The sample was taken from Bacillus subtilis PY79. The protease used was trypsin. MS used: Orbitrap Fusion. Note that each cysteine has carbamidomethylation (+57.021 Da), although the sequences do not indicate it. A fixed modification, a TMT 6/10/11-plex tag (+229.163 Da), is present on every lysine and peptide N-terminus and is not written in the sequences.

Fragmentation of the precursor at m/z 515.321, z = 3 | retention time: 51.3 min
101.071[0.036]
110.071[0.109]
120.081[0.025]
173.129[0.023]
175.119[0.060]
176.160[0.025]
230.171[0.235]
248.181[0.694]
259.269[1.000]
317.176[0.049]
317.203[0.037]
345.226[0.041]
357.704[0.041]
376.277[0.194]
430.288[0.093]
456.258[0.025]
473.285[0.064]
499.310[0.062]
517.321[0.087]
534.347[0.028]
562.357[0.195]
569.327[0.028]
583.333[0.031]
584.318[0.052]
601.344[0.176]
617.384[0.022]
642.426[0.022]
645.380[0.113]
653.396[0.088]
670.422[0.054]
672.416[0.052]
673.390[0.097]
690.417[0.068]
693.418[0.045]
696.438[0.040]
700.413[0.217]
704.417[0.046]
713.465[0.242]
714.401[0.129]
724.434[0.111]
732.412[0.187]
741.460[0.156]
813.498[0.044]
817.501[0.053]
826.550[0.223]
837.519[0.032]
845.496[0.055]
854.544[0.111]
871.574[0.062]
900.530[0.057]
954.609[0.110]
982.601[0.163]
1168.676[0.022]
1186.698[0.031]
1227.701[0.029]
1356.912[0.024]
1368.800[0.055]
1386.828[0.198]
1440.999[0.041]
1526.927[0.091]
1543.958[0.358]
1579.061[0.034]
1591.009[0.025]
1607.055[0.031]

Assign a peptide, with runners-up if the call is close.
RIGGGALQWK (secure)

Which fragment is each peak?
1543.958 (precursor) | 713.465 (a6) | 230.171 (whole tag) | 826.550 (a7) | 562.357 (y2) | 376.277 (y1) | 982.601 (b8) | 741.460 (b6) | 854.544 (b7) | 724.434 (b6-17) | 954.609 (a8) | 673.390 (y3-17) | 653.396 (b5-17) | 690.417 (y3) | 670.422 (b5) | 101.071 (imm Q) | 837.519 (b7-17) | 1168.676 (b9) | 642.426 (a5)

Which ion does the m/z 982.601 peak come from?
It is b8 at m/z 982.601: the first 8 residues (RIGGGALQ), charge 1+.

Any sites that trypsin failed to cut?
Cleavage did not occur after R1; the total is 1.